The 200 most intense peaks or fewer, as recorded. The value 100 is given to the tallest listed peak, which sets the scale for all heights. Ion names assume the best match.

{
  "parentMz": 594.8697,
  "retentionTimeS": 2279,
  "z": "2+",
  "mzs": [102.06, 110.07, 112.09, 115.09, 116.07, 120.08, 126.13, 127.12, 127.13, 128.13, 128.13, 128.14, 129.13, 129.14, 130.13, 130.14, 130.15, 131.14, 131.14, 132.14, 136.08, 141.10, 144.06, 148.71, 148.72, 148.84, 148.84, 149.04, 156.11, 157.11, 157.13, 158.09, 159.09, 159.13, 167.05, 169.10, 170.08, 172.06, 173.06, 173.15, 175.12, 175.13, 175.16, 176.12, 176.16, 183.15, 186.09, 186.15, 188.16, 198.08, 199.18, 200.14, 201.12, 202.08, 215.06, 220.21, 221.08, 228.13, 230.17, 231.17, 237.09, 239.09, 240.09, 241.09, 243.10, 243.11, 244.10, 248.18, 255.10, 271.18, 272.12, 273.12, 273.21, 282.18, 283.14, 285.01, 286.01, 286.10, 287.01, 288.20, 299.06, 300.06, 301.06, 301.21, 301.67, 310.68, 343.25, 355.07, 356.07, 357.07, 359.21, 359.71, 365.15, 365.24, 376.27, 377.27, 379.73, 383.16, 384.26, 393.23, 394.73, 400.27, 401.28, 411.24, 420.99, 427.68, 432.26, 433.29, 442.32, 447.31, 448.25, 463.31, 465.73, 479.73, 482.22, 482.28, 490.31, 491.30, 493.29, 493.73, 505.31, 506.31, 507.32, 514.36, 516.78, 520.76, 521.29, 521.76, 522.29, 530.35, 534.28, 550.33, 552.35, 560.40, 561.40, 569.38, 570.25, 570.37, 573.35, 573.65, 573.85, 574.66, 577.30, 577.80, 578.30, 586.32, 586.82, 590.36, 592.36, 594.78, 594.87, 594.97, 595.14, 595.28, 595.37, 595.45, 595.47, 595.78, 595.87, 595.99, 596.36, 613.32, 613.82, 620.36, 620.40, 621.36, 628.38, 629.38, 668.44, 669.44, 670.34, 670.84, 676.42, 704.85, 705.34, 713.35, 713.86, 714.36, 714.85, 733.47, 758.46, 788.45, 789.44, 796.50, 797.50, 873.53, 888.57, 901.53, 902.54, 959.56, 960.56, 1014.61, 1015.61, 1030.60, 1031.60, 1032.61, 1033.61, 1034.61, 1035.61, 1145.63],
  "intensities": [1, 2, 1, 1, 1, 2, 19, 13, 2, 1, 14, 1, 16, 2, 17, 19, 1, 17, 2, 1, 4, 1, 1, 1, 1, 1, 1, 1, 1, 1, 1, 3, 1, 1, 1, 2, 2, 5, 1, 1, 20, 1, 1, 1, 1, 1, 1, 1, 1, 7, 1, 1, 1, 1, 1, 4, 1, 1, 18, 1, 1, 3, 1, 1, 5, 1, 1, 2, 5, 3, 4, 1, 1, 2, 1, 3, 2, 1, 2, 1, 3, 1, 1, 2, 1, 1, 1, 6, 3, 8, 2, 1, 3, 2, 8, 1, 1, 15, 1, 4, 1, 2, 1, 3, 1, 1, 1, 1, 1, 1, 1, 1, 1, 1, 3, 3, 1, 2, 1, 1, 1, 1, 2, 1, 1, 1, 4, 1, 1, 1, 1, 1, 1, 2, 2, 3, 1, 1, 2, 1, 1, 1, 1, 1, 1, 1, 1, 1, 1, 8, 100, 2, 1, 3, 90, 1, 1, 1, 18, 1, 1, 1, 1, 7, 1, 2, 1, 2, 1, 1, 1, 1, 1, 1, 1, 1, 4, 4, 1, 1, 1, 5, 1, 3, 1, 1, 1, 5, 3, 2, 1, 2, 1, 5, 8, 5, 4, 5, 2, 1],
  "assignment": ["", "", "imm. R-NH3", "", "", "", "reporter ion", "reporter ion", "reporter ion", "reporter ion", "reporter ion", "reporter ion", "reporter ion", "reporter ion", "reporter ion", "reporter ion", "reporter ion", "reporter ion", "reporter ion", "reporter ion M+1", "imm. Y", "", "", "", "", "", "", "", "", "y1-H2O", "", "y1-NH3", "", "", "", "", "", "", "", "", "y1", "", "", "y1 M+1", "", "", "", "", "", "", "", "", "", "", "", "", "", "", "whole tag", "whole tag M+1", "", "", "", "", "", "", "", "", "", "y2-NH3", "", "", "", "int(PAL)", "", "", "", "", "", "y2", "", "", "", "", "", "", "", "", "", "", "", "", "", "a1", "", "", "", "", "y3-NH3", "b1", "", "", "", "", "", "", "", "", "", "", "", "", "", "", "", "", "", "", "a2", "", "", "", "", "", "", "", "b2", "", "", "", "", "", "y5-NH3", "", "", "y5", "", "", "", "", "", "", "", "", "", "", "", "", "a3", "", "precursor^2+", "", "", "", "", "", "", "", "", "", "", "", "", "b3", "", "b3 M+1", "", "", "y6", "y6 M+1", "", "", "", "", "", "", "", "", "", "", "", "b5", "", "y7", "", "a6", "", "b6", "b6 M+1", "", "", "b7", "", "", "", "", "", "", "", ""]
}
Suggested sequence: (+229.16)-YQVPALIR 99%
Modified residues: a TMT 6/10/11-plex tag on the N-terminus | Chemical formula: C53[13C]4H94N13[15N]O13 | Monoisotopic mass: 1187.7229 Da | Explained intensity: 47% | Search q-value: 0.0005 | Order not fixed by the main ion series: P4-A5

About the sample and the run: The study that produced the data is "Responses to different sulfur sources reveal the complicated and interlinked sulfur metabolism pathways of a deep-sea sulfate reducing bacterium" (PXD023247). Species sampled: Oceanidesulfovibrio marinus. Recorded for this sample: run type: fraction series; strain: CS1; material: cells. Protein cleavage by trypsin. Instrument: Q Exactive Plus; fragmentation: HCD.